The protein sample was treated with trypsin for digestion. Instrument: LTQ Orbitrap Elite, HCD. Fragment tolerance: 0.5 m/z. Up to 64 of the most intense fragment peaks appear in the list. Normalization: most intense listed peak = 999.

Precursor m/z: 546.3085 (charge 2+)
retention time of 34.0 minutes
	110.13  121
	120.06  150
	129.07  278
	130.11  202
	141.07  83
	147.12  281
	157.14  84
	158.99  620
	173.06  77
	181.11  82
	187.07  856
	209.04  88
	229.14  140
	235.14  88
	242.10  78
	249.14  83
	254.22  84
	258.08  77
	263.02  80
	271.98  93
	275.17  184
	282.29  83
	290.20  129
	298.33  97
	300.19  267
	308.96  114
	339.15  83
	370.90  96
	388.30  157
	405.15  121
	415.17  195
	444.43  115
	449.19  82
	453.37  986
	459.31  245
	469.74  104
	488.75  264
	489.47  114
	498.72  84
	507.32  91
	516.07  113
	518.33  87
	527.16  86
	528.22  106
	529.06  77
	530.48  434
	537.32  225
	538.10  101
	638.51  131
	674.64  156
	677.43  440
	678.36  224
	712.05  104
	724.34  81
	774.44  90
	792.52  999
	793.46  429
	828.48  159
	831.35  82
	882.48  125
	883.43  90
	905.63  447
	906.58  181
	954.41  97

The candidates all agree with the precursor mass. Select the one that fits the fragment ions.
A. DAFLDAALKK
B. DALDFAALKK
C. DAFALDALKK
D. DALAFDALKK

Answer B: DALDFAALKK.

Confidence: 0.99
Annotated peaks: y7 at 792.52 | y8++ at 453.37 | b2 at 187.07 | a2 at 158.99 | y8 at 905.63 | y6 at 677.43 | y5 at 530.48 | y7 iso1 at 793.46 | y1 at 147.12 | y1-H2O at 129.07 | b3 at 300.19 | y9++ at 488.75 | y4 at 459.31 | precursor-H2O++ at 537.32 | y6 iso1 at 678.36 | b4 at 415.17 | y2 at 275.17 | y8 iso1 at 906.58 | y3 at 388.30 | F immonium at 120.06 | y7-H2O at 774.44 | y2-NH3 at 258.08